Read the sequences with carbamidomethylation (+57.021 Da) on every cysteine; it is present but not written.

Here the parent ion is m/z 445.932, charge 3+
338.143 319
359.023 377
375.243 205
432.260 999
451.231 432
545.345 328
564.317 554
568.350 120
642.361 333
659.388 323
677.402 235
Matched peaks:
432.260,y4
564.317,b5
451.231,b4
642.361,y6-NH3
545.345,y5
659.388,y6
677.402,b6
Plausible peptides:
  EHAILLNLGSLR (confidence 0.99)
Monoisotopic mass: 1334.7670 Da | Intensity explained: 76% | Backbone bonds with an ion: 5 of 11 | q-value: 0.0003 | Observed mass: 1334.774 Da | Order not shown by the fragments: E1-I4, G9-R12

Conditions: The specimen is from Arabidopsis thaliana. Experimental condition: strain: Col-0; time: 2.5 weeks growth; medium: soil, 16 hour photoperiod. Proteins were subjected to digestion with trypsin. MS used: Q Exactive.